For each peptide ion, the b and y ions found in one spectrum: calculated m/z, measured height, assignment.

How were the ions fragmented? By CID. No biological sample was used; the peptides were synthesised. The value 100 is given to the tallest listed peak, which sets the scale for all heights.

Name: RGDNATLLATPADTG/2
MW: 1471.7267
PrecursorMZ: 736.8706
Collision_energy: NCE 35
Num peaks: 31
214.1299 1 b2
292.1139 1 y3
329.1568 1 b3
363.1510 1 y4
421.2299 1 b8(2+)
443.1997 2 b4
456.7485 1 b9(2+)
460.2038 66 y5
507.2724 2 b10(2+)
514.2368 2 b5
555.7988 1 b11(2+)
561.2515 49 y6
591.3173 2 b12(2+)
615.2845 6 b6
632.2886 12 y7
648.8307 9 b13(2+)
699.3546 25 b14(2+)
728.3686 22 b7
745.3727 4 y8
841.4526 28 b8
858.4567 3 y9
912.4897 65 b9
959.5044 2 y10
1013.5374 100 b10
1030.5415 1 y11
1110.5902 1 b11
1144.5845 1 y12
1181.6273 4 b12
1259.6113 1 y13
1296.6543 2 b13
1316.6328 1 y14

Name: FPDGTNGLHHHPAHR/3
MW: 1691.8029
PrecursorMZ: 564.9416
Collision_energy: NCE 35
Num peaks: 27
175.1190 2 y1
240.6375 3 y4(2+)
245.1284 7 b2
309.1670 2 y5(2+)
312.1779 2 y2
360.1554 6 b3
377.6964 15 y6(2+)
417.1768 12 b4
446.2259 17 y7(2+)
470.2196 10 b9(2+)
480.2677 48 y4
502.7679 16 y8(2+)
518.2245 2 b5
531.2786 11 y9(2+)
538.7490 16 b10(2+)
607.2785 45 b11(2+)
617.3267 18 y5
632.2675 5 b6
638.8239 9 y11(2+)
667.3347 53 y12(2+)
691.3234 5 b13(2+)
724.8481 100 y13(2+)
754.3856 10 y6
802.3730 4 b8
939.4319 10 b9
1004.5286 1 y8
1076.4908 2 b10

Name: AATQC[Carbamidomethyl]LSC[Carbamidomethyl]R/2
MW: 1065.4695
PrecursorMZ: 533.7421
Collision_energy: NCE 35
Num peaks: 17
175.1190 4 y1
244.1292 5 b3
268.1365 1 y4(2+)
335.1496 17 y2
348.1518 1 y5(2+)
372.1878 6 b4
412.1811 14 y6(2+)
422.1816 50 y3
462.7049 100 y7(2+)
498.2235 8 y8(2+)
645.3025 19 b6
695.2963 57 y5
732.3345 8 b7
823.3549 13 y6
892.3652 4 b8
924.4026 7 y7
995.4397 1 y8

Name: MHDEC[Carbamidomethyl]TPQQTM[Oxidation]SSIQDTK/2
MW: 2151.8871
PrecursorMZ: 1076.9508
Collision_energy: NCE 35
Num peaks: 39
363.1874 2 y3
384.1336 5 b3
491.2460 15 y4
513.1762 9 b4
513.7422 1 y9(2+)
564.2159 2 b9(2+)
604.3301 3 y5
673.2068 12 b5
688.2574 1 b11(2+)
690.3272 3 y12(2+)
691.3621 3 y6
740.8510 2 y13(2+)
774.2545 36 b6
775.2894 9 b13(2+)
778.3941 14 y7
871.3073 3 b7
885.3876 1 y15(2+)
925.4295 6 y8
942.9011 2 y16(2+)
953.3742 23 b16(2+)
999.3659 20 b8
1003.8981 2 b17(2+)
1011.4306 14 y17(2+)
1026.4772 18 y9
1127.4244 19 b9
1154.5358 12 y10
1228.4722 6 b10
1282.5944 3 y11
1375.5076 7 b11
1379.6471 100 y12
1462.5396 6 b12
1480.6948 22 y13
1549.5715 2 b13
1640.7255 12 y14
1662.6556 12 b14
1769.7681 6 y15
1790.7142 4 b15
1884.7950 7 y16
1905.7412 23 b16

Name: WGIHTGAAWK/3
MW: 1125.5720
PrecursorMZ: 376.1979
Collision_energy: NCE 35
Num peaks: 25
147.1128 1 y1
159.0936 12 immonium W
167.0997 1 y2(2+)
202.6183 4 y3(2+)
238.1368 1 y4(2+)
244.1080 3 b2
247.6292 1 b4(2+)
266.6476 1 y5(2+)
298.1530 4 b5(2+)
317.1714 27 y6(2+)
326.6637 1 b6(2+)
333.1921 4 y2
357.1921 1 b3
362.1823 1 b7(2+)
385.7008 5 y7(2+)
404.2292 10 y3
442.2429 11 y8(2+)
470.7536 100 y9(2+)
475.2664 7 y4
490.7405 7 b9(2+)
494.2510 5 b4
532.2878 10 y5
633.3355 5 y6
770.3944 1 y7
794.3944 1 b8

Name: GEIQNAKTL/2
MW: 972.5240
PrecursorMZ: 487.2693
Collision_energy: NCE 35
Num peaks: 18
187.0713 28 b2
233.1496 93 y2
300.1554 29 b3
337.6952 2 y6(2+)
361.2445 46 y3
371.1981 3 b7(2+)
394.2372 100 y7(2+)
421.7220 61 b8(2+)
428.2140 19 b4
432.2816 21 y4
458.7585 2 y8(2+)
542.2569 13 b5
546.3246 62 y5
613.2940 72 b6
674.3832 57 y6
741.3890 82 b7
787.4672 33 y7
842.4366 75 b8

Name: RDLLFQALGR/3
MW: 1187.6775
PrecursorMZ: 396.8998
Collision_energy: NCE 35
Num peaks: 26
116.5738 1 y2(2+)
173.1159 2 y3(2+)
175.1190 2 y1
193.1133 1 b3(2+)
208.6344 5 y4(2+)
232.1404 32 y2
249.6554 2 b4(2+)
272.6637 22 y5(2+)
323.1896 46 b5(2+)
345.2245 46 y3
346.1979 33 y6(2+)
385.2194 11 b3
387.2189 100 b6(2+)
416.2616 88 y4
422.7374 78 b7(2+)
459.2820 1 y8(2+)
479.2794 29 b8(2+)
498.3035 62 b4
507.7902 3 b9(2+)
516.7955 1 y9(2+)
544.3202 31 y5
645.3719 24 b5
691.3886 2 y6
773.4304 6 b6
804.4727 1 y7
844.4676 4 b7

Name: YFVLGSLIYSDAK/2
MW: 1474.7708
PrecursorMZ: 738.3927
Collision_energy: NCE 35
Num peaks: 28
218.1499 1 y2
311.1390 30 b2
333.1768 4 y3
348.6818 1 y6(2+)
405.2238 1 y7(2+)
410.2074 36 b3
420.2089 11 y4
477.2505 1 y9(2+)
523.2915 14 b4
533.7926 1 y10(2+)
580.3130 6 b5
583.2722 33 y5
583.3268 33 y11(2+)
656.8610 1 y12(2+)
667.3450 5 b6
696.3563 28 y6
780.4291 10 b7
809.4404 13 y7
893.5131 12 b8
896.4724 21 y8
953.4938 100 y9
1056.5764 9 b9
1066.5779 56 y10
1143.6085 5 b10
1165.6464 38 y11
1258.6354 3 b11
1312.7147 1 y12
1329.6725 2 b12

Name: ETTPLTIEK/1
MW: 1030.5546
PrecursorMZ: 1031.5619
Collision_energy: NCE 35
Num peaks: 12
332.1452 1 b3
389.2395 9 y3
429.1980 1 b4
490.2871 26 y4
542.2820 2 b5
603.3712 2 y5
643.3297 3 b6
700.4240 100 y6
756.4138 6 b7
801.4716 17 y7
885.4564 5 b8
902.5193 15 y8